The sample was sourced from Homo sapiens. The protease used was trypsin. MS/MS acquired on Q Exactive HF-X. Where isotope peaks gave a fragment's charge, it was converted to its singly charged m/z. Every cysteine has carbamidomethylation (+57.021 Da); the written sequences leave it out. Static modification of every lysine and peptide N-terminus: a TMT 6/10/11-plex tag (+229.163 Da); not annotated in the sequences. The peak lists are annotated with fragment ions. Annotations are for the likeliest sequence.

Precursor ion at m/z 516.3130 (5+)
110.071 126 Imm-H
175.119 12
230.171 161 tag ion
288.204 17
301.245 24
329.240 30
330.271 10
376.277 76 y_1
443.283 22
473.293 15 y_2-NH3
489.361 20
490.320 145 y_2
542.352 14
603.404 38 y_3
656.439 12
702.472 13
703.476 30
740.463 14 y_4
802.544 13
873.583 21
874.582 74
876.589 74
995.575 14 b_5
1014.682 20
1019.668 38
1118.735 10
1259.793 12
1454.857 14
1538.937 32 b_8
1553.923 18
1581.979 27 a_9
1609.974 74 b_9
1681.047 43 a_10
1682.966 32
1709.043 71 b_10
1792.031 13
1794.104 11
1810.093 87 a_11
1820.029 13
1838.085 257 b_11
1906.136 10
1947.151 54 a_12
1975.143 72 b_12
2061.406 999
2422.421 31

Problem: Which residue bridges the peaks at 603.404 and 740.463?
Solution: Peak-to-peak difference 137.059; matches histidine (H), residue mass 137.059.

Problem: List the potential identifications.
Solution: YMGKGVSKAVEHINK (near certain)

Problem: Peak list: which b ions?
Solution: b5, b8, b9, b10, b11 and b12.

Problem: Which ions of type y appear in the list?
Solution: y1, y2, y3 and y4.

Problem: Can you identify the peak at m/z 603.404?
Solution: The ion y_3 accounts for m/z 603.404: the last 3 residues (INK), charge 1+.